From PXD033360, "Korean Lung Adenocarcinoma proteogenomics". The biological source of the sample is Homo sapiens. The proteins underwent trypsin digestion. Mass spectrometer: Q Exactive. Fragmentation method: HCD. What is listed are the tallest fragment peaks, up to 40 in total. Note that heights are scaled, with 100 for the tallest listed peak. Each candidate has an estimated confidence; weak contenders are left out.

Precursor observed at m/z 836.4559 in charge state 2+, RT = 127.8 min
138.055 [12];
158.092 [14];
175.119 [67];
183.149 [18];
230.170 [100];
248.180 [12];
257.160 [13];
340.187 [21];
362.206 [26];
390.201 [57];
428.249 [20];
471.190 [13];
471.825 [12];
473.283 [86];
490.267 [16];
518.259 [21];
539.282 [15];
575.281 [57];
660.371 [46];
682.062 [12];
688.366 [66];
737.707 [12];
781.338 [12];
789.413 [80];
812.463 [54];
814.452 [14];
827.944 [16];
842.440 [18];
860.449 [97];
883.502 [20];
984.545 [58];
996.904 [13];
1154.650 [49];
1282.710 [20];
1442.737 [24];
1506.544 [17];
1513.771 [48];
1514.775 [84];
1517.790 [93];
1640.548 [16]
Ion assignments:
- 175.12: y1 +R
- 473.28: y4 +AQV
- 812.46: y7 +PIE
- 883.50: y8 +A
- 984.55: y9 +T
- 1154.65: y11 +GI
- 1282.71: y12 +Q
- 390.20: b1 +[TMT6plex]-C[Carbamidomethyl]
- 518.26: b2 +Q
- 575.28: b3 +G
- 688.37: b4 +I
- 789.41: b5 +T
- 860.45: b6 +A
- 158.09: y1-NH3
- 257.16: y2-NH3
- 842.44: b6-H2O
- 362.21: a1
- 490.27: a2
- 660.37: a4
- 827.94: parent-NH3++
- 340.19: internal PIE
- 539.28: internal PIEAQ
- 230.17: cleaved tag
Candidate peptides: {"[TMT6plex]-C[Carbamidomethyl]QGITAPIEAQVR": "secure"}
Modified residues: a TMT 6/10/11-plex tag on the N-terminus and carbamidomethylation on C1
Bond coverage: 8 of 12
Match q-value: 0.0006
From protein: RNA-binding protein 5 (RBM5, P52756)
Location: 766-778
Precursor neutral mass: 1670.897 Da
Residues whose order the peaks leave open: P7-E9, A10-V12